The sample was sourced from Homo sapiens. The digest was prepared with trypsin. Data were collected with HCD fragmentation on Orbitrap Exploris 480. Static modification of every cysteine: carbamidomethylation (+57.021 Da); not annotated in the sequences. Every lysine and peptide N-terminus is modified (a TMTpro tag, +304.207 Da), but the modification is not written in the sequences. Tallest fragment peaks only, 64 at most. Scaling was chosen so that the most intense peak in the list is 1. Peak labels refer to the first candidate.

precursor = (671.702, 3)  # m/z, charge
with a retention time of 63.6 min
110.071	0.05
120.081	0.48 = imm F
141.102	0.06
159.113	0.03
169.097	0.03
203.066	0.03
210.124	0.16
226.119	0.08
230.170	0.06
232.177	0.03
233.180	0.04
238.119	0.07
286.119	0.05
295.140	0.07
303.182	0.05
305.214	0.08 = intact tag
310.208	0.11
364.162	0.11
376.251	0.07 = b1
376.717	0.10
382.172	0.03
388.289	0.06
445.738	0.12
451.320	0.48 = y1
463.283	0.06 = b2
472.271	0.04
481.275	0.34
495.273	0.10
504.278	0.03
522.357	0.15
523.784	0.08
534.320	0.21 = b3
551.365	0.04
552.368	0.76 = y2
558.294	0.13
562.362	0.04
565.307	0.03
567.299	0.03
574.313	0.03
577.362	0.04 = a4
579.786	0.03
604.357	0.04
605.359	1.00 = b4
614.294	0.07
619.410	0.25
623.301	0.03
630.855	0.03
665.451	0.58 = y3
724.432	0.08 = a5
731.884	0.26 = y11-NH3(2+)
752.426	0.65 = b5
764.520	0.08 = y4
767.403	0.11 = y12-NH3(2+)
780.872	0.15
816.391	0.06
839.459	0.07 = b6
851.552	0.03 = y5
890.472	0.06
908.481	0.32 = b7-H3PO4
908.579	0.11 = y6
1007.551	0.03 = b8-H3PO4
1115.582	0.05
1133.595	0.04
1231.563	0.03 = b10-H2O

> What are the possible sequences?
ASAAFSS(ph)VGSVITK
Reliability: almost certain, 98%
Runners-up: none in contention

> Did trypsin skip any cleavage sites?
There are none.

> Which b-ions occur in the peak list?
b1, b2, b3, b4, b5 and b6.

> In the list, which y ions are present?
y1, y2, y3, y4, y5 and y6.